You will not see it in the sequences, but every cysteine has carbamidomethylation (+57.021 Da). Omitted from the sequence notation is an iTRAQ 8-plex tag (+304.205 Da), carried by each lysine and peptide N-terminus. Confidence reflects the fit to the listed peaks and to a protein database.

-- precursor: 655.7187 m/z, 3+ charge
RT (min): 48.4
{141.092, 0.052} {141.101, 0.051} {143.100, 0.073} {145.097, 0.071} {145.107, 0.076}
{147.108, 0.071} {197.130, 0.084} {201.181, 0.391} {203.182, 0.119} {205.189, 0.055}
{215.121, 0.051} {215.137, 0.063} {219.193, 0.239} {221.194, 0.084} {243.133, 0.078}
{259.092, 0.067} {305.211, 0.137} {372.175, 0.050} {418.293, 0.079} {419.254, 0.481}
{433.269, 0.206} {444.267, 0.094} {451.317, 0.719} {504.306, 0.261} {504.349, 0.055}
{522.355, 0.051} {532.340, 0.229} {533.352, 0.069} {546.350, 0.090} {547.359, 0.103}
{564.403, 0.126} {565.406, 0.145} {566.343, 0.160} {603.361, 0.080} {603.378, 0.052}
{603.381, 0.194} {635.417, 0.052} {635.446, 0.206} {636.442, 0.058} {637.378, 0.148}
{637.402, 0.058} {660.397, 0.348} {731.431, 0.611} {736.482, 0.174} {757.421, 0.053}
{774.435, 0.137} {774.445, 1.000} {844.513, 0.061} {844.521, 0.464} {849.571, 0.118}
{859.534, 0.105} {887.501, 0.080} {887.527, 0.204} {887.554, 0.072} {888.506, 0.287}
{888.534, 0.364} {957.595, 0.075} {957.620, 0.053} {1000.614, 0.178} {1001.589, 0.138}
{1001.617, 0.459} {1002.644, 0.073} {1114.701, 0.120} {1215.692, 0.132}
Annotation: y1+ = 451.317; b4+ = 731.431; b5+ = 844.521; b2+ = 504.306; b1+ = 433.269; y2+ = 566.343; y3+ = 637.378; cleaved tag = 305.211; b8+ = 1215.692; b6+ = 957.595; b3+ = 603.378; internal LEE = 372.175
Ranked matches: {"QAVQILEELADK": "99%"}
Elemental formula: C73[13C]14H149N21[15N]2O27
Calculated mass: 1964.1404 Da
Mass error: -3.1 ppm
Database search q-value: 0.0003
Observed mass: 1964.134 Da

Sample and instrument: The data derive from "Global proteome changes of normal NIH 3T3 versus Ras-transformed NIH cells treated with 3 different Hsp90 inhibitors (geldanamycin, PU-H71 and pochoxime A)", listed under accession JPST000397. Sample species: Mus musculus. Experimental condition: material: cultured fibroblast cells; time: 24 h treatment; medium: DMEM with 10% fetal bovine serum; mixed in run: normal NIH-3T3 and Ras-transformed NIH-3T3 cells treated with vehicle (DMSO), geldanamycin, PU-H71 or pochoxime A. The digesting enzyme was trypsin. Instrument: TripleTOF 5600.